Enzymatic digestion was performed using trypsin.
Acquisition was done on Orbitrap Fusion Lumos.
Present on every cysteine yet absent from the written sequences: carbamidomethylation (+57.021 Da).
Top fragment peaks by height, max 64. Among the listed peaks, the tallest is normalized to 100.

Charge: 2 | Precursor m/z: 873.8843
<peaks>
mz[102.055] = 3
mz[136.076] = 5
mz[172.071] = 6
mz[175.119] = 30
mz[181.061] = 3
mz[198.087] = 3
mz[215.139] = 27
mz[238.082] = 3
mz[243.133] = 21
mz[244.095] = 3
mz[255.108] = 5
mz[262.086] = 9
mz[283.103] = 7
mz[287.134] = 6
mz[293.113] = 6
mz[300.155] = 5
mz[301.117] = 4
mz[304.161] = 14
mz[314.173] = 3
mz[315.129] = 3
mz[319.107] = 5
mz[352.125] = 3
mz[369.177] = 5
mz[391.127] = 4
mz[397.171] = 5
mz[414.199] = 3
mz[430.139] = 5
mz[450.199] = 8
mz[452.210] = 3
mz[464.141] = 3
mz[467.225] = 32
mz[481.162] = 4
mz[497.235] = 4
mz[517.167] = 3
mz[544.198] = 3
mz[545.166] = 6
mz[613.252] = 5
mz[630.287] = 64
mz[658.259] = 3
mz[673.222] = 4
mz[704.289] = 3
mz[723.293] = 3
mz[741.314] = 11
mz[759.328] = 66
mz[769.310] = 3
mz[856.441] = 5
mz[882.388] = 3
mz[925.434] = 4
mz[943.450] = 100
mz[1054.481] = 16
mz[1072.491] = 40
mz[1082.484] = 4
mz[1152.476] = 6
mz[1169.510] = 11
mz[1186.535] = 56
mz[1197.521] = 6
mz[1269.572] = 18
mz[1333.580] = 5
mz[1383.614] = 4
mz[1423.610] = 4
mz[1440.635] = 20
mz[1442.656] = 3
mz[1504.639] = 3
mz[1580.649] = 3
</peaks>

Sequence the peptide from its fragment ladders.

With a charge of 2+, the precursor at m/z 873.8843 amounts to 1745.754 Da as a neutral molecule.

y ladder, starting at 19.018 for water plus a proton, read from the C-terminus:
y1 175.119: +156.101 = R
y2 304.161: +129.042 = E
y3 467.225: +163.064 = Y
y4 630.287: +163.062 = Y
y5 759.328: +129.041 = E
y7 943.450: +184.122 = a gap, perhaps A + L/I
y8 1072.491: +129.041 = E
y9 1186.535: +114.044 = N
y10 1333.580: +147.045 = M(+15.99)
y12 1504.639: +171.059 = a gap, perhaps G + N
From the final y ion to the whole peptide (MH+): 242.12 = a gap, perhaps E + L/I, or K + N

The b ladder begins at 1.007 (a proton) and is read from the N-terminus:
b2 243.133: +242.126 = a gap, perhaps E + L/I, or K + N
b3 300.155: +57.022 = G
b4 414.199: +114.044 = N

Sequence with mass gaps: {242.126}GNM[Oxidation]NE{184.122}EYYER.

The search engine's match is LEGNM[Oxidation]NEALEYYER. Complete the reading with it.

Gap 242.126 -> LE (242.127)
Gap 184.122 -> AL (184.121)
Calculated mass 1745.757 Da; observed 1745.754 Da.

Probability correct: 0.99
Assigned peaks: imm(E) = 102.055; imm(Y) = 136.076; GN internal = 172.071; y1 = 175.119; a2 = 215.139; b2 = 243.133; NM[Oxidation] internal = 262.086; y2-NH3 = 287.134; EY internal = 293.113; b3 = 300.155; y2 = 304.161; EAL internal = 314.173; NEA internal = 315.129; GNM[Oxidation] internal = 319.107; M[Oxidation]NE internal = 391.127; b4-NH3 = 397.171; b4 = 414.199; y3-NH3 = 450.199; y3 = 467.225; b5-CH4SO = 497.235; y4 = 630.287; y5-H2O = 741.314; y5 = 759.328; y7-H2O = 925.434; y7 = 943.450; y8-H2O = 1054.481; y8 = 1072.491; y9-NH3 = 1169.510; y9 = 1186.535; y10-CH4SO = 1269.572; y10 = 1333.580; y11-CH4SO = 1383.614; y12-CH4SO = 1440.635; y12 = 1504.639